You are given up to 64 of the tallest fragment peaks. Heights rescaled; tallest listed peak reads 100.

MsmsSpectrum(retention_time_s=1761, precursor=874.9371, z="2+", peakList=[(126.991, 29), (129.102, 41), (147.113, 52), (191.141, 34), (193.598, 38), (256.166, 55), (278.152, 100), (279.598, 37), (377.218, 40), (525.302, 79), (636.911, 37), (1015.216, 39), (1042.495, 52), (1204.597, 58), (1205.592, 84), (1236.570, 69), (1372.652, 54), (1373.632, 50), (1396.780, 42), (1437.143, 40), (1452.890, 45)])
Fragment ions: y1 (147.113); y2 (278.152); y3 (377.218); y10 (1042.495); y12 (1236.570); b3 (256.166); b15 (1372.652); a2 (129.102)
Suggested sequence: GVVASVGHSGASYEAVMK
Estimated confidence: 90%
Modifications: none
Mass error: +1.9 ppm
Matched intensity: 43%
Backbone bonds with an ion: 6 of 17
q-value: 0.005
Precursor neutral mass: 1747.860 Da
Residues the ladder does not order: G1-V3, A4-V6, G7-H8, S9-A15

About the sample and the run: Enzymatic digestion was performed using trypsin. For these measurements the instrument was Q Exactive HF and fragmentation was done by HCD.